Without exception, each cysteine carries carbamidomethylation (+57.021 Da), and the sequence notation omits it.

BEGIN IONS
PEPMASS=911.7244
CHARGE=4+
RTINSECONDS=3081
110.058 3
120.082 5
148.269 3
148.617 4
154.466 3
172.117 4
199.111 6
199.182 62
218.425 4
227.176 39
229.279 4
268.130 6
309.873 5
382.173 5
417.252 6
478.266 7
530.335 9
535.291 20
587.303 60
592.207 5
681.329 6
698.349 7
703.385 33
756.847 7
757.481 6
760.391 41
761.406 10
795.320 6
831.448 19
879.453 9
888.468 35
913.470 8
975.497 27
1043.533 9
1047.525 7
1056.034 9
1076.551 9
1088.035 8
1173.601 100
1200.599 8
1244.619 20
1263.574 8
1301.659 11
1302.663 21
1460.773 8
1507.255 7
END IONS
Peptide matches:
* LIVGFPTYGHNFILSNPSNTGIGAPTSGAGPAGPYAK	very likely, 90%
Modified residues: none
Chemical formula: C167H251N43O49
Calculated monoisotopic mass: 3642.8471 Da
Bonds covered: 13 of 36
Protein's organism: Homo sapiens
Order not fixed by the main ion series: V3-F5, P6-I22, P31-A32, P34-K37
Annotation: y13 (1173.601); a2 (199.182); y13^2 (587.303); y8 (760.391); b2 (227.176); y10 (888.468); y7 (703.385); y11 (975.497); y5 (535.291); y14 (1244.619); y9 (831.448); y15 (1301.659); y12 (1076.551); b5 (530.335); b23^2 (1200.599); y4 (478.266); internal IVGF (417.252); internal PT (199.111); F immonium (120.082)

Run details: The sample comes from Homo sapiens. Peptides were generated by digestion with trypsin. The peptide ions were fragmented by HCD.